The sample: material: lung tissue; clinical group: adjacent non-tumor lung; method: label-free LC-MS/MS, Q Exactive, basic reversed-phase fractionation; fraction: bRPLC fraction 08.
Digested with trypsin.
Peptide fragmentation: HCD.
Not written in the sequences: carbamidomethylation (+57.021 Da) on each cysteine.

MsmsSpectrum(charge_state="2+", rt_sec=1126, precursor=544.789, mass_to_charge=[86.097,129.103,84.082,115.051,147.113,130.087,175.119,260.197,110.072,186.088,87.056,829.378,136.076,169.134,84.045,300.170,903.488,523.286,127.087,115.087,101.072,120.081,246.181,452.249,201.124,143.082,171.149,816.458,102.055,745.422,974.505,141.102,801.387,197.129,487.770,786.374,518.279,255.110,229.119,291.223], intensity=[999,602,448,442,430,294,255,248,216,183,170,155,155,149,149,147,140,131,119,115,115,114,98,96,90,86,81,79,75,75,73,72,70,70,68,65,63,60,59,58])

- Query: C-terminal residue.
  It is lysine (K).

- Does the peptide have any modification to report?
  Yes. On the peptide: carbamylation on the N-terminus.

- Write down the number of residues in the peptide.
  A total of 10 residues.

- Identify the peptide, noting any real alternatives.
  {"[+43.0058]-AASAAREELK": "near certain"}

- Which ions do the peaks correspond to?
  147.113 = y(1) +K | 260.197 = y(2) +L | 518.279 = y(4) +EE | 745.422 = y(6) +AR | 816.458 = y(7) +A | 903.488 = y(8) +S | 452.249 = y(8)^2 | 487.770 = y(9)^2 +A | 115.051 = b(1) +[+43.0058]-A | 186.088 = b(2) +A | 829.378 = b(8) | 129.103 = y(1)-18 | 130.087 = y(1)-17 | 255.110 = b(3)-18 | 87.056 = a(1) | 801.387 = a(8) | 115.087 = internal-AA-28 | 143.082 = internal-AA | 84.045 = imm E-18 | 84.082 = imm K-17 | 86.097 = imm L/I | 102.055 = imm E

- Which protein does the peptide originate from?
  Lamin-B2 (LMNB2, Q03252), residues 299 to 308.